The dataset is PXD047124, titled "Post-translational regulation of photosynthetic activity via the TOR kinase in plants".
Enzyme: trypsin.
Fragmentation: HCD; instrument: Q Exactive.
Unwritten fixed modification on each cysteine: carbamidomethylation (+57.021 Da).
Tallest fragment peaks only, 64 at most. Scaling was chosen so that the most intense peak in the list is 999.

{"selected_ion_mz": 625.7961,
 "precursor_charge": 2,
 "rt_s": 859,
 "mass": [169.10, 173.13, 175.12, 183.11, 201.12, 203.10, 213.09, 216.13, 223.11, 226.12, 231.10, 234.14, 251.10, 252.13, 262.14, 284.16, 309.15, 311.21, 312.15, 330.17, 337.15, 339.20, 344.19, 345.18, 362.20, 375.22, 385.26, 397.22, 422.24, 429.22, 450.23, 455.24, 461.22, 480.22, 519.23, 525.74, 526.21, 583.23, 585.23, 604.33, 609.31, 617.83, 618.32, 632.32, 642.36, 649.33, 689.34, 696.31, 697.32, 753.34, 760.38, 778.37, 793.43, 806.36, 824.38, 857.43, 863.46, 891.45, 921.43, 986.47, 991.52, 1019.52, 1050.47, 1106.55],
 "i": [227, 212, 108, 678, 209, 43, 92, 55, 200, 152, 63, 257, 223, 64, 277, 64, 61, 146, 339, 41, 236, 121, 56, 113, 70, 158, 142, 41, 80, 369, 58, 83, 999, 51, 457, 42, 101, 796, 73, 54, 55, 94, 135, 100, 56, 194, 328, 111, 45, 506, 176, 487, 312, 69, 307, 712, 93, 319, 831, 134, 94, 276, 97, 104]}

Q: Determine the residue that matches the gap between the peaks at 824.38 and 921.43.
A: Peak-to-peak difference 97.05; matches proline (P), residue mass 97.05.

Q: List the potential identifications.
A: VTEPAGLGGM(+15.99)M(+15.99)R (confident, 99%)

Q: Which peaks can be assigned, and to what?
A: y1+ = 175.12, y4+ = 526.21, y5+ = 583.23, y7+ = 753.34, y8+ = 824.38, y9+ = 921.43, y9++ = 461.22, y10+ = 1050.47, y10++ = 525.74, b2+ = 201.12, b3+ = 330.17, y5-CH4SO+ = 519.23, y6-CH4SO+ = 632.32, y7-CH4SO+ = 689.34, y8-CH4SO+ = 760.38, y9-CH4SO+ = 857.43, y9-CH4SO++ = 429.22, y10-CH4SO+ = 986.47, b2-H2O+ = 183.11, b3-H2O+ = 312.15, a2+ = 173.13, int(PA) = 169.10, int(TE-CO) = 203.10, int(TE-H2O) = 213.09, int(PAG) = 226.12, int(TE) = 231.10, int(PAGL) = 339.20

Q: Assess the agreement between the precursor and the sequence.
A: Referenced to the computed m/z of 625.7970, the error is -1.5 ppm.

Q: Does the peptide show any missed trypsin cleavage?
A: Count: 0.

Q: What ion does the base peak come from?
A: m/z 461.22 is identified as y9++, representing the last 9 residues (PAGLGGMMR), charge 2+.

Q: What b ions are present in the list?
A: b2 and b3.